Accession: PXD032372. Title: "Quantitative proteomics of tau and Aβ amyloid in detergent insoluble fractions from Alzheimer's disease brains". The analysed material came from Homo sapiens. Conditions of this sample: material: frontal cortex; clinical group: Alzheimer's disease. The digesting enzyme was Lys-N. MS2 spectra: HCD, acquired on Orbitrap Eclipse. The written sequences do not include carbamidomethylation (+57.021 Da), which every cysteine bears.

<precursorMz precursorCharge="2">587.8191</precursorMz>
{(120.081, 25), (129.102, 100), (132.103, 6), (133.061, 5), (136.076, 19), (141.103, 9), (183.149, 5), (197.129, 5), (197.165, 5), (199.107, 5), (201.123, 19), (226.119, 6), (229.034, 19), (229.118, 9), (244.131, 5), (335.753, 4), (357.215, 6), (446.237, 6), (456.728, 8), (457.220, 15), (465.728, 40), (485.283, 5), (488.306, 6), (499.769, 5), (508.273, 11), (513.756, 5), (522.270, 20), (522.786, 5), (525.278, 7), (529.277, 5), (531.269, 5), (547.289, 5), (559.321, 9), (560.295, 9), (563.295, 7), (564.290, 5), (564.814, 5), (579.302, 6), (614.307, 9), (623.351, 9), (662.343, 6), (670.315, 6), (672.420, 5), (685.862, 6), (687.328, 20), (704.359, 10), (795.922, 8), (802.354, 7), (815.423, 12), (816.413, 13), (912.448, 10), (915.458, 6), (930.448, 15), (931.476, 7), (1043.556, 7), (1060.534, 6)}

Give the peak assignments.
b8++ 465.728 | b6 687.328 | b9++ 522.270 | b8-NH3++ 457.220 | b8 930.448 | b7 815.423 | b8-H2O++ 456.728 | y4 488.306 | prec-NH3++ 579.302 | y1 132.103 | b2-H2O 226.119 | b2 244.131 | b9-NH3++ 513.756

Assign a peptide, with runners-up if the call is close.
1. KDNDTLKDLL 99%